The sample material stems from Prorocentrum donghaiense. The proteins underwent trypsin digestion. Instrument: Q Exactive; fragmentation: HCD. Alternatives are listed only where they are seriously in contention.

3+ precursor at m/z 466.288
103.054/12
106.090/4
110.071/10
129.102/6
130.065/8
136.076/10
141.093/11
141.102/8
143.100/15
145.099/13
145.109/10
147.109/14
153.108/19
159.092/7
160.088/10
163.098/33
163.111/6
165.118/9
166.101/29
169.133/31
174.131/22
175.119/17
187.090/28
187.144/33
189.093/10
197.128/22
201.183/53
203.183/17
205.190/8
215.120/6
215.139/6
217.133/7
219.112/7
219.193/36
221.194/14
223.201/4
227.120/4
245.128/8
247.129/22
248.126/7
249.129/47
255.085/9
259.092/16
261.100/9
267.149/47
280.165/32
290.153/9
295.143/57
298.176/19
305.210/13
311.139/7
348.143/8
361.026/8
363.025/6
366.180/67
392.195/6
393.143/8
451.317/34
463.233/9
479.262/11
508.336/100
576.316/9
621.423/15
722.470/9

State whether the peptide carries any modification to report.
Yes. Modification(s): an iTRAQ 8-plex tag on K10.

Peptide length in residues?
10 residues.

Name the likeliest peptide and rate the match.
FFALPVTLGK(itraq8) 99%

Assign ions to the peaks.
508.34 (y2) | 366.18 (b3) | 295.14 (b2) | 267.15 (a2) | 451.32 (y1) | 280.17 (int. PVT-H2O) | 298.18 (int. PVT) | 621.42 (y3) | 305.21 (tag ion) | 479.26 (b4) | 722.47 (y4) | 576.32 (b5)

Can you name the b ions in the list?
b2, b3, b4 and b5.

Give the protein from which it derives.
Lactate/malate dehydrogenase C-terminal domain-containing protein (PCOR1329_LOCUS17916, A0ABN9R777, Prorocentrum cordatum), residues 38 to 47.

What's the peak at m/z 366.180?
The ion b3 gives the peak at m/z 366.180; it corresponds to the first 3 residues (FFA), charge 1+.

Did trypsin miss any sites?
No site was missed.